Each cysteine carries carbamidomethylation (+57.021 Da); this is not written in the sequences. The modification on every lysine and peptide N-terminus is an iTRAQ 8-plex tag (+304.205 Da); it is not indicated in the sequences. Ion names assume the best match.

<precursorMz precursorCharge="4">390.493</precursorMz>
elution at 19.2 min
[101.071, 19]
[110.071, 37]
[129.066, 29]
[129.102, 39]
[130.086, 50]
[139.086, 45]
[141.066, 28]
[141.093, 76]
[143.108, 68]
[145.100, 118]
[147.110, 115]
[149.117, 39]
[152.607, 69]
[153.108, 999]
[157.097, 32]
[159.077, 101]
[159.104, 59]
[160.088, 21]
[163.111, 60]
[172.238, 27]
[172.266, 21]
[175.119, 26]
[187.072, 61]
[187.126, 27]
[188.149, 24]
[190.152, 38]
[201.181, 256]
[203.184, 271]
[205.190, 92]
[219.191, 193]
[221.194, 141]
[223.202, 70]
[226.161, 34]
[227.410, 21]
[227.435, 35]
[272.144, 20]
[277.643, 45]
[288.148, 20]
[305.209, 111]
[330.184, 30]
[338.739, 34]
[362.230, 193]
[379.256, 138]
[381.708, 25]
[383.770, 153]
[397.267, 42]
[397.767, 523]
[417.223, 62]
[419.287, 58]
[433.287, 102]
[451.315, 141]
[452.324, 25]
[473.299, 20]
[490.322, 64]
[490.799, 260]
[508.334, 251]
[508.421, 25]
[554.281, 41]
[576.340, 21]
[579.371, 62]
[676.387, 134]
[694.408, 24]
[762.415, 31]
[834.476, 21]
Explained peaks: 397.767 is b2(2+) | 490.799 is b4(2+) | 508.334 is y2 | 362.230 is b1 | 451.315 is y1 | 676.387 is y4-H2O | 305.209 is whole tag | 433.287 is b3(2+) | 490.322 is y2-H2O | 579.371 is y3 | 226.161 is y1(2+) | 694.408 is y4
Call: GKADAGK (90%)
Calculated mass: 1557.9607 Da
Backbone bonds with an ion: 6 of 6
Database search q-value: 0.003
Measured neutral mass: 1557.943 Da
Residues whose order the peaks leave open: none

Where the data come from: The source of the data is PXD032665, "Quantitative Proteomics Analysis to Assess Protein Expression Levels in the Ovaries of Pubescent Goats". The sample was taken from Capra hircus. Recorded for this sample: strain: Anhui white goat; material: ovary; itraq mix: prepubertal and pubertal ovaries. Digestion protease: trypsin. Mass spectrometer used: Q Exactive HF.